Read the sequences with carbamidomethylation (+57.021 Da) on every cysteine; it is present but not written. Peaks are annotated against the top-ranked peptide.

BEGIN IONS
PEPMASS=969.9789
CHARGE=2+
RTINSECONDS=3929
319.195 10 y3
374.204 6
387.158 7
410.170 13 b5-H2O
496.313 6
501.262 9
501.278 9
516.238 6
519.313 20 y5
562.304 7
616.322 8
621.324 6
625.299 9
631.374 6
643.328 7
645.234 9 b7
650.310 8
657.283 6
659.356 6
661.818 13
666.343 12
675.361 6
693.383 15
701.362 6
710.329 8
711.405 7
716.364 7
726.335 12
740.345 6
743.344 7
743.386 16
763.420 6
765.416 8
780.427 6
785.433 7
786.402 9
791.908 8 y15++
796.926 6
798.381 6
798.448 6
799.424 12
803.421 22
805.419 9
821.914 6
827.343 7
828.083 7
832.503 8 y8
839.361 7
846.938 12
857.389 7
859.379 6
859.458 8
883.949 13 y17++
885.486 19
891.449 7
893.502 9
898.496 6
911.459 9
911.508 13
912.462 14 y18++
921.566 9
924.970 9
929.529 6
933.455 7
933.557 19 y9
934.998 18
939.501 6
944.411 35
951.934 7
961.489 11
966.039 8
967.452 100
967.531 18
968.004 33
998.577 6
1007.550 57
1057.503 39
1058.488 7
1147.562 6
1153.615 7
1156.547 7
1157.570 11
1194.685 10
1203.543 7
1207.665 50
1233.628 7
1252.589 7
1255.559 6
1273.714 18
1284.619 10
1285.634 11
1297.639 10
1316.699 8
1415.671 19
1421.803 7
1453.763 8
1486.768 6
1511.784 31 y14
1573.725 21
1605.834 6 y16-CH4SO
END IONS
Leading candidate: DGPSAGCTM(+15.99)ITSLLSLATK
Conf.: 0.90
Chemical formula: C80H139N21O30S2
Intensity explained: 13%
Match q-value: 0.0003

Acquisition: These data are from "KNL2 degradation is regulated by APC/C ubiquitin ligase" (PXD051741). The specimen is from Arabidopsis thaliana. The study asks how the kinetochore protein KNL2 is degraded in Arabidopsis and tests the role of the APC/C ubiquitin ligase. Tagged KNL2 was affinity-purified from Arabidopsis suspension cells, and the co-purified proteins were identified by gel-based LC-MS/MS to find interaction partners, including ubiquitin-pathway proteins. Conditions of this sample: extract: IgG bead affinity purification, in-gel tryptic digest. Proteins were digested with trypsin. Instrument of acquisition: maXis.